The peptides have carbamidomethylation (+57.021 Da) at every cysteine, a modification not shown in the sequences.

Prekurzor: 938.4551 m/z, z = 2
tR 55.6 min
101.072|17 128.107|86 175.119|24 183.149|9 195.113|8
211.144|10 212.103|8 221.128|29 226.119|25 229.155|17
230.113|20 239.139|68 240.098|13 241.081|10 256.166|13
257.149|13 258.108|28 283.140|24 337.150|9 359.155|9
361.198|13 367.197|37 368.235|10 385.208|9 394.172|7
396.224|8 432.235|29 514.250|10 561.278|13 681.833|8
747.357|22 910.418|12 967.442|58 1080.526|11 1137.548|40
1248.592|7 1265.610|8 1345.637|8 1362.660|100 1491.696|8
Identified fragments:
- y1 +R, 175.119
- y2 +W, 361.198
- y3 +A, 432.235
- y4 +E, 561.278
- y5 +W, 747.357
- y6 +Y, 910.418
- y7 +G, 967.442
- y8 +L, 1080.526
- y9 +G, 1137.548
- y10 +Q, 1265.610
- y11 +P, 1362.660
- y11++, 681.833
- y12 +E, 1491.696
- b2 +[Acetyl]-IT, 257.149
- b3 +Q, 385.208
- b4 +E, 514.250
- y11-NH3, 1345.637
- b2-H2O, 239.139
- b3-H2O, 367.197
- a1, 128.107
- a2, 229.155
- internal TQ-H2O, 212.103
- internal PQ, 226.119
- internal TQ, 230.113
- internal QE-H2O, 240.098
- internal QE, 258.108
- internal PQG, 283.140
- internal TQE, 359.155
- internal PQGL, 396.224
- imm Q, 101.072
Possible identities:
- [Acetyl]-ITQEPQGLGYWEAWR | 0.99
Calculated mass: 1874.8951 Da
Intensity explained: 87%
Measured neutral mass: 1874.896 Da

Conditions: The specimen is from Homo sapiens. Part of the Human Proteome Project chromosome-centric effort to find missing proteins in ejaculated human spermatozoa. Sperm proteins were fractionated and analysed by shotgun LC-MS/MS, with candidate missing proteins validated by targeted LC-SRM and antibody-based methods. Experimental condition: material: ejaculated spermatozoa. The sample was digested using trypsin. Fragment ions were generated by HCD.